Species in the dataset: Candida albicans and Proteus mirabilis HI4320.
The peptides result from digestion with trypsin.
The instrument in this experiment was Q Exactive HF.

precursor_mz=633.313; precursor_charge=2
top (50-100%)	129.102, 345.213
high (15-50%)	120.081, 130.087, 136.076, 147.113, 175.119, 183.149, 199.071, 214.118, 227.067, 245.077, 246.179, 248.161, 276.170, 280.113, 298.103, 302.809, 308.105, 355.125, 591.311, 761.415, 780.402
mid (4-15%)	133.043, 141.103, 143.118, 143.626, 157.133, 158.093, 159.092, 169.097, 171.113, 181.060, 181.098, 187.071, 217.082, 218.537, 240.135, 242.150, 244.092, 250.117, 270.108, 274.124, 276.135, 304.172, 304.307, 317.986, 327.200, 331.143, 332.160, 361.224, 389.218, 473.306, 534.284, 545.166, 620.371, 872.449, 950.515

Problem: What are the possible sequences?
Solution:
- EDAGLC(+57.02)FKPTK: 0.99

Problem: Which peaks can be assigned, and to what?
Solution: immonium F (120.081); y1-H2O (129.102); y1-NH3 (130.087); immonium C(cam) (133.043); y1 (147.113); a2 (217.082); b2-H2O (227.067); internal AGL (242.150); internal DAG (244.092); b2 (245.077); y2 (248.161); b3-H2O (298.103); y3-H2O (327.200); internal GLC(+57.02) (331.143); y3 (345.213); b4-H2O (355.125); y4 (473.306); y5 (620.371); y6 (780.402); y8 (950.515)

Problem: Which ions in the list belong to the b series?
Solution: b2.

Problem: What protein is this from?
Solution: Cupin type-2 domain-containing protein (PMI1930, B4F087, Proteus mirabilis), residues 118 to 128.

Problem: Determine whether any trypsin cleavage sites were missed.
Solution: It has none.

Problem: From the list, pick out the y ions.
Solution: y1, y2, y3, y4, y5, y6 and y8.